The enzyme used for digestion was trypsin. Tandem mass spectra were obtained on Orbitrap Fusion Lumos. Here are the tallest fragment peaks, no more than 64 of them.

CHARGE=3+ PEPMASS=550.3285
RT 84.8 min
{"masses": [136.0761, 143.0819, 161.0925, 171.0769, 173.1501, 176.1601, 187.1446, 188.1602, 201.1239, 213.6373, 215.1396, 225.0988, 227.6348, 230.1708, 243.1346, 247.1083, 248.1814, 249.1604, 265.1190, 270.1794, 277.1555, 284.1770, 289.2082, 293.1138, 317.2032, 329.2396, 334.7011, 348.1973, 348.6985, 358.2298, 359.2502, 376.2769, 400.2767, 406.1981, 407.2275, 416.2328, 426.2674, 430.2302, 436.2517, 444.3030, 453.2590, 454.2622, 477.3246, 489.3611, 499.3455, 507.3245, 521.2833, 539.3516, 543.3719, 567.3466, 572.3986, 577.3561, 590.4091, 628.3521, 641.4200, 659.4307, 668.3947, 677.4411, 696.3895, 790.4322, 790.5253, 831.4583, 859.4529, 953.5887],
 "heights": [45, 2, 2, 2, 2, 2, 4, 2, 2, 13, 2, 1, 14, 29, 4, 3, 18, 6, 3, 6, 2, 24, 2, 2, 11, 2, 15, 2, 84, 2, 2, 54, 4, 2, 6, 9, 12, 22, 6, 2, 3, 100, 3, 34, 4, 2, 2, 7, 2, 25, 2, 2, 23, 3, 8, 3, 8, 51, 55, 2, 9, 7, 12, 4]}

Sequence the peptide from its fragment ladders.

Converting the precursor at m/z 550.3285 (3+) to neutral mass gives 1647.964 Da.

y-ion ladder, read starting at the C-terminus, from H2O plus a proton (19.018):
y1 376.2769: +357.2591 = K(+229.16)
y2 489.3611: +113.0842 = L/I
y3 590.4091: +101.0480 = T
y4 677.4411: +87.0320 = S
y5 790.5253: +113.0842 = L/I
y6 953.5887: +163.0634 = Y
How far from the last y ion to MH+? 695.38 = a gap, left open

In the b series, reading runs from the N-terminus and begins at a proton (1.007):
b1 317.2032: +316.1959 = S with the terminal +229.16
b2 454.2622: +137.0590 = H
b3 567.3466: +113.0844 = L/I
b4 696.3895: +129.0429 = E
b5 859.4529: +163.0634 = Y

Peptide: [+229.1629]-SHLEYLSTLK[+229.1629] | calculated mass: 1647.960 Da. Caveat: nothing in these steps tells L from I.

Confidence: high
Peak labels: Y immonium 136.0761, int(TL-CO) 187.1446, int(LS) 201.1239, int(TL) 215.1396, b2^2+ 227.6348, intact tag 230.1708, int(LE) 243.1346, int(YL-CO) 249.1604, int(EY-CO) 265.1190, int(YL) 277.1555, b3^2+ 284.1770, a1 289.2082, int(EY) 293.1138, b1 317.2032, b4^2+ 348.6985, y1-NH3 359.2502, y1 376.2769, int(LEY) 406.1981, a2 426.2674, b5^2+ 430.2302, b2-H2O 436.2517, b2 454.2622, y2 489.3611, b7-H2O^2+ 521.2833, a3 539.3516, b3 567.3466, y3-H2O 572.3986, y3 590.4091, b9-H2O^2+ 628.3521, y4-H2O 659.4307, a4 668.3947, y4 677.4411, b4 696.3895, y5 790.5253, a5 831.4583, b5 859.4529, y6 953.5887